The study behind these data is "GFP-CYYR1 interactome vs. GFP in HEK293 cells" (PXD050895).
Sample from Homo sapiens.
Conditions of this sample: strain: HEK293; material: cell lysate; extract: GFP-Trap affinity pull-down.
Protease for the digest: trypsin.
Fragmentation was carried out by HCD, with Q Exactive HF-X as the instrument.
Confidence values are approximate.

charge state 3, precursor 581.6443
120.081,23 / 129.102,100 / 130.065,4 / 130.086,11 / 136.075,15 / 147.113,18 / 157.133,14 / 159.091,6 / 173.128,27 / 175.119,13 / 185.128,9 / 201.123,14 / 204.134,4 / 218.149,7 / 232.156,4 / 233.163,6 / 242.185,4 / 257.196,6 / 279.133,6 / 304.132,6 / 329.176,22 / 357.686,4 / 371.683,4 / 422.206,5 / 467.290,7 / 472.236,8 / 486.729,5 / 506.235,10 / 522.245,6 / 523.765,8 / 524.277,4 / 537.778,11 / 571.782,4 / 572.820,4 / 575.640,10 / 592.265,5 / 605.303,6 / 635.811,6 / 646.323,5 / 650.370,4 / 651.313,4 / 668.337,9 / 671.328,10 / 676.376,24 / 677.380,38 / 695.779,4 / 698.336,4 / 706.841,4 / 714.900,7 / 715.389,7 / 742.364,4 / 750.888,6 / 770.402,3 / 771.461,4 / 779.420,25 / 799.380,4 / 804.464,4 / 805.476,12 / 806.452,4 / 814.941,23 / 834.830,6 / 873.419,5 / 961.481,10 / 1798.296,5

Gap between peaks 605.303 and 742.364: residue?
A difference of 137.061 is observed; it matches histidine (H), residue mass 137.059.

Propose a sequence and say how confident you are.
FRSDVHTEAVQAALAK, 99%

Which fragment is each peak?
[(120.081, "imm. F"), (129.102, "y_1-H2O"), (130.086, "y_1-NH3"), (147.113, "y_1"), (201.123, "y_2-NH3"), (218.149, "y_2"), (371.683, "b_6(2+)"), (422.206, "b_7(2+)"), (486.729, "b_8(2+)"), (506.235, "b_4"), (522.245, "b_9(2+)"), (571.782, "b_10(2+)"), (575.640, "prec-H2O(3+)"), (605.303, "b_5"), (635.811, "b_11(2+)"), (671.328, "b_12(2+)"), (698.336, "b_13-NH3(2+)"), (706.841, "b_13(2+)"), (742.364, "b_6"), (771.461, "y_8")]

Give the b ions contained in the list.
b4, b5, b6, b7, b8, b9, b10, b11, b12 and b13.

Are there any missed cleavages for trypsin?
1; cleavage was missed after R2.